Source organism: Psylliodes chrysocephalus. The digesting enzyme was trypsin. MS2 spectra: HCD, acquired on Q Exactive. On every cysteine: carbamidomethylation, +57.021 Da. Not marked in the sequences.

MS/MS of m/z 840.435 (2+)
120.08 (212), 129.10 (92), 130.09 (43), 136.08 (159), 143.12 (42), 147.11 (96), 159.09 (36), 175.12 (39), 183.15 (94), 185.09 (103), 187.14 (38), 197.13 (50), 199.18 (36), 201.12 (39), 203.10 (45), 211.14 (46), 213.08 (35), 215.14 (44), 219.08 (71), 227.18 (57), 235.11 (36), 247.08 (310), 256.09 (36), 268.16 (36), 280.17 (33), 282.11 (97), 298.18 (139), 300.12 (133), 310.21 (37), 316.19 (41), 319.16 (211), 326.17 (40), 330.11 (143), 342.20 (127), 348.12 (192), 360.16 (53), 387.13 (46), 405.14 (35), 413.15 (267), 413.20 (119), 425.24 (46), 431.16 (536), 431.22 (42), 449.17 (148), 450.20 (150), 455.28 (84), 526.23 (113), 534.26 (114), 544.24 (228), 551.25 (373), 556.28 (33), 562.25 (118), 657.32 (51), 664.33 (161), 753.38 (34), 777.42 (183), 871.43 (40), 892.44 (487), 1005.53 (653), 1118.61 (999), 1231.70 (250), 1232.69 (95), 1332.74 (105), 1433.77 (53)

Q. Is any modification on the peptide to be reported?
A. Yes. Modification entry: deamidation on N2.

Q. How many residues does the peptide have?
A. Residues: 15.

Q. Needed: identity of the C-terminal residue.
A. Lysine, symbol K.

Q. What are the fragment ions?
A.
  1118.61 y(10)
  1005.53 y(9)
  431.16 b(4)-H2O
  892.44 y(8)
  551.25 y(5)
  247.08 b(2)
  1231.70 y(11)
  319.16 y(3)
  348.12 b(3)
  777.42 y(7)
  664.33 y(6)
  450.20 y(4)
  449.17 b(4)
  330.11 b(3)-H2O
  298.18 internal TTI-H2O
  342.20 internal LLD
  562.25 b(5)
  534.26 a(5)
  1332.74 y(12)
  185.09 internal TT-H2O
  147.11 y(1)
  129.10 y(1)-H2O
  219.08 a(2)
  227.18 internal IL
  657.32 b(6)-H2O
  197.13 internal TI-H2O
  203.10 internal TT
  215.14 internal TI
  130.09 y(1)-NH3
  431.22 internal N(+0.98)TTI
  316.19 internal TTI
  187.14 internal TI-CO
  199.18 internal IL-CO
  405.14 internal TMGD

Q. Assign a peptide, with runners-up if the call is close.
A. MN(+0.98)TTILLDIITMGDK (0.98)